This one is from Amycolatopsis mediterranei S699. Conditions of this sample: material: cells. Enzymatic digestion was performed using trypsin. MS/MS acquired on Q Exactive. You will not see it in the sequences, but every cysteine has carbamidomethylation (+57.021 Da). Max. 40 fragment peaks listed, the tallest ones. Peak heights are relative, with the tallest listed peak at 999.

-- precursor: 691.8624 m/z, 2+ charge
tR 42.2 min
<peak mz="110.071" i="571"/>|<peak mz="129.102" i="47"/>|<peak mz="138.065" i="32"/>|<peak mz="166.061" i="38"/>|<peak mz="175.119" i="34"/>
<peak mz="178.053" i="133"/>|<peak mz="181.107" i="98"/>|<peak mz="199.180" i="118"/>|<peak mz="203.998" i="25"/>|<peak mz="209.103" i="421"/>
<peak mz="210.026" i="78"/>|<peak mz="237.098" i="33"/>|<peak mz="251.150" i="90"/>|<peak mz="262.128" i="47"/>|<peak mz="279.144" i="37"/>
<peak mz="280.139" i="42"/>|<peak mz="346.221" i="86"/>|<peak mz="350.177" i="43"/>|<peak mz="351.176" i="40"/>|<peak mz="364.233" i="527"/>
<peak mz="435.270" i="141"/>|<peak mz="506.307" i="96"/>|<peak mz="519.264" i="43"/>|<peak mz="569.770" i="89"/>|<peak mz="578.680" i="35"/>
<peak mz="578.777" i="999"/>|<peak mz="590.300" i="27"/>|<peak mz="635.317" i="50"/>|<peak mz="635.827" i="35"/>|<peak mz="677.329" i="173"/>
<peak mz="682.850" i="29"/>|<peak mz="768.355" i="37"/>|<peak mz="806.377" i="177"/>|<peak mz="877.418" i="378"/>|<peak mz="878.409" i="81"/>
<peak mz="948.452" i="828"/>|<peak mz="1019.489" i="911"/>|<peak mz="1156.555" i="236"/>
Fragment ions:
  175.119 y1
  519.264 y4
  590.300 y5
  677.329 y6
  806.377 y7
  877.418 y8
  948.452 y9
  1019.489 y10
  1156.555 y11
  578.777 y11++
  635.317 y12++
  364.233 b3
  435.270 b4
  506.307 b5
  569.770 y11-H2O++
  346.221 b3-H2O
  199.180 a2
  682.850 precursor-H2O++
  181.107 int HA-CO
  209.103 int HA
  251.150 int IH
  280.139 int HAA
  351.176 int HAAA
  110.071 imm. H
Sequences that fit:
#1 IIHAAAESAWTGR: 99%
Molecular formula: C61H95N19O18; Theoretical neutral mass: 1381.7102 Da; Share of listed intensity explained: 90%; Bond coverage: 10 of 12; Organism: Amycolatopsis mediterranei